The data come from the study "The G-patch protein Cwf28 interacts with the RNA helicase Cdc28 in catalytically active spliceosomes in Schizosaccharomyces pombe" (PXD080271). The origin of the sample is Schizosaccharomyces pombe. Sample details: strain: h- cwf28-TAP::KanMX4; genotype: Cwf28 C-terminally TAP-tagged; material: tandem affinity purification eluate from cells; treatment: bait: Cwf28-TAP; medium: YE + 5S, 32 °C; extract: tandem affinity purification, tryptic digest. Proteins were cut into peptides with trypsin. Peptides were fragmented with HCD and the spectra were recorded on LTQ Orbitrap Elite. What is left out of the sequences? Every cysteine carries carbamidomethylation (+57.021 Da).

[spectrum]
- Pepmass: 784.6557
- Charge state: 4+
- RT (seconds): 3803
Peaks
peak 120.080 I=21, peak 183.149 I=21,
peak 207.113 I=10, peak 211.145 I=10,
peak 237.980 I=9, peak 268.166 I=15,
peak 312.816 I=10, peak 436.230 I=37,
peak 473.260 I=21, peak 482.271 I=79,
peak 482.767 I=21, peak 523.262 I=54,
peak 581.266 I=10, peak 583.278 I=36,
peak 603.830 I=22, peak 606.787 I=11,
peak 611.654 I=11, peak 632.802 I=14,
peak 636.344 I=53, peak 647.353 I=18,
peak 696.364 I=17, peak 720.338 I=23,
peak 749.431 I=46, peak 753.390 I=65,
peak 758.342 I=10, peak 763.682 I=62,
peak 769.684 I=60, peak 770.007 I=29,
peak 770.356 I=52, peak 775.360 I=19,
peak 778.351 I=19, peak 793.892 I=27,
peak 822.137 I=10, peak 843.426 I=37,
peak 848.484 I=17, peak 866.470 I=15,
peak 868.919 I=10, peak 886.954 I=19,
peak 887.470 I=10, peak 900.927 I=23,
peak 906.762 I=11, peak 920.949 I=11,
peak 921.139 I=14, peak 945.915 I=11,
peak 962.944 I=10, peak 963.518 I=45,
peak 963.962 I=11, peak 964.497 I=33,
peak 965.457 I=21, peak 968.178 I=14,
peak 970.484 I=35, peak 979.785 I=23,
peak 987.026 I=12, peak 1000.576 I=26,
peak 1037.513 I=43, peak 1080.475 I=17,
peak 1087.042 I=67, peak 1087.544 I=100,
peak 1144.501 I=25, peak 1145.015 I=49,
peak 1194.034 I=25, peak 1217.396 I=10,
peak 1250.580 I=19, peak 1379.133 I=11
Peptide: SFPKPCSDFVVVPVHETFVPIGLTSYGR (90%)
Modifications: only the fixed ones
Formula: C146H219N35O40S
Theoretical neutral mass: 3134.5899 Da
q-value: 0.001
Protein match: Elongator complex protein 1 (elp1, O59704)
Protein positions: 553-580
Taxon: Schizosaccharomyces pombe
Neutral mass: 3134.594 Da
Termini: one end was not made by the enzyme
Assignments: 583.28 -> y5, 696.36 -> y6, 753.39 -> y7, 866.47 -> y8, 963.52 -> y9, 482.27 -> y9++, 886.95 -> y16++, 632.80 -> b11++, 963.96 -> b17++, 1037.51 -> b18++, 1087.04 -> b19++, 473.26 -> y9-H2O++, 647.35 -> y12-NH3++, 207.11 -> a2, 268.17 -> int. PIG, 120.08 -> immonium F, 1087.54 -> b19++ isotope